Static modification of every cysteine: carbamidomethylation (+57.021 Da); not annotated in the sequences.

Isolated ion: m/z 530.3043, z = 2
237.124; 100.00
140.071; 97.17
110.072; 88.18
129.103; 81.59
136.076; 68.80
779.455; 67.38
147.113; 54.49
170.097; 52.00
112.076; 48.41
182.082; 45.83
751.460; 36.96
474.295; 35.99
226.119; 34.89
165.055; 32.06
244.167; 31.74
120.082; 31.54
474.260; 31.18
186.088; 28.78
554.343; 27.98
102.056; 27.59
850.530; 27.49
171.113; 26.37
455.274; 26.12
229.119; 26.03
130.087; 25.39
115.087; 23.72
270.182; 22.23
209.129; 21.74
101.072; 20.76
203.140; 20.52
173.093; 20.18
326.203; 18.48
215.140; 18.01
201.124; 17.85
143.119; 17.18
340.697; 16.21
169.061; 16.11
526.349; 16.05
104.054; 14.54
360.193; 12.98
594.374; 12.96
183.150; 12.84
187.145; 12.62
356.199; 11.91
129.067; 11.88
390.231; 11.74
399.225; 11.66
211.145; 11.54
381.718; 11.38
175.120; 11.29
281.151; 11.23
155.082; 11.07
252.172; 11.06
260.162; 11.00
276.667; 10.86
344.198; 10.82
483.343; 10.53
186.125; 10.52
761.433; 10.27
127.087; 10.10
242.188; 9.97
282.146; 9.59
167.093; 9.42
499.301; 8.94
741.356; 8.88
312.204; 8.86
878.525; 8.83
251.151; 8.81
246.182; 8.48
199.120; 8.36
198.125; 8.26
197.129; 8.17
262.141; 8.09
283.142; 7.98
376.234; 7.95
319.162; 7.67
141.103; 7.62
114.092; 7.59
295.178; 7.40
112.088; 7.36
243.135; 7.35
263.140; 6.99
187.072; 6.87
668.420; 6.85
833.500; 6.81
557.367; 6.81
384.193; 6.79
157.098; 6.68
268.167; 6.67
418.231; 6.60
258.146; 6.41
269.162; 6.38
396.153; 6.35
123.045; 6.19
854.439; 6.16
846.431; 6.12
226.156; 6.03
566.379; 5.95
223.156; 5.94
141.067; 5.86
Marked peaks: 182.082 y(1), 281.151 y(2), 761.433 y(6), 186.088 b(2), 455.274 b(4), 554.343 b(5), 326.203 b(6) 2+, 779.455 b(7), 390.231 b(7) 2+, 878.525 b(8), 263.140 y(2)-H2O, 169.061 b(2)-NH3, 282.146 b(3)-NH3, 269.162 b(5)-NH3 2+, 381.718 b(7)-NH3 2+, 526.349 a(5), 751.460 a(7), 850.530 a(8), 101.072 imm(Q), 112.088 imm(R-NH3), 136.076 imm(Y)
Top hit: GQLRVPQVY - firm
Chemical formula: C48H78N14O13
Monoisotopic mass: 1058.5873 Da
Intensity explained: 25%
Bonds covered: 7 of 8
Source protein: Immunoglobulin heavy constant mu (IGHM, H9GZQ9)
Species: Equus caballus
Stretches of unproven order: G1-Q2

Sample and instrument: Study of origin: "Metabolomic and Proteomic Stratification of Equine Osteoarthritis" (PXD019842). Derived from Equus caballus. Recorded for this sample: material: synovial fluid; extract: ProteoMiner depleted. The protein sample was treated with trypsin for digestion. The experiment used Q Exactive as its mass spectrometer.